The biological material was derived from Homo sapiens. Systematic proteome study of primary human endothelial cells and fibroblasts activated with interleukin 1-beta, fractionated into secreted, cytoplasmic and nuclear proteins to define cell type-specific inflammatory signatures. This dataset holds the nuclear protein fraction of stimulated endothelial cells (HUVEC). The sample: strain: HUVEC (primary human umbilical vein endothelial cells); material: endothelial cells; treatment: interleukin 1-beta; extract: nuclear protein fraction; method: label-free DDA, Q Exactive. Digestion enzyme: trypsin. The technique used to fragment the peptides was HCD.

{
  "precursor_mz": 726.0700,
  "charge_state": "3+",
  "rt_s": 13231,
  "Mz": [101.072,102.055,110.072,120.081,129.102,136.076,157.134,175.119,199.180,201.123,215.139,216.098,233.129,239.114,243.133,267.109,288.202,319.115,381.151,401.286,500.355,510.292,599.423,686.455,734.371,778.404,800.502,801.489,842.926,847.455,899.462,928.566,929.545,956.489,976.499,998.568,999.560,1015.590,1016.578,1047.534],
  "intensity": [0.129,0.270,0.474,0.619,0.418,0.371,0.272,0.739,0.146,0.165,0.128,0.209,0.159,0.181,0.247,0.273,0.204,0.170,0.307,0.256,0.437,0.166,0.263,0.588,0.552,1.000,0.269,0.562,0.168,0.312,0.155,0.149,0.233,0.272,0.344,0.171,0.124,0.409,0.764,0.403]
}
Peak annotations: 175.119 is y1 | 288.202 is y2 | 401.286 is y3 | 500.355 is y4 | 599.423 is y5 | 686.455 is y6 | 801.489 is y7 | 929.545 is y8 | 1016.578 is y9 | 734.371 is b6 | 847.455 is b7 | 976.499 is b8 | 1047.534 is b9 | 998.568 is y9-H2O | 201.123 is int IS | 215.139 is int EI-CO | 216.098 is int SQ | 243.133 is int EI | 101.072 is Imm-Q | 102.055 is Imm-E | 120.081 is Imm-F
Peptide call: KFESEILEAISQN[+0.9840]SVVIIR (prob. 0.55) or KFESEILEAISQNSVVIIR at M+1 (prob. 0.35) or KFESEILEAISQ[+0.9840]NSVVIIR (prob. 0.10)
Observed mass: 2175.188 Da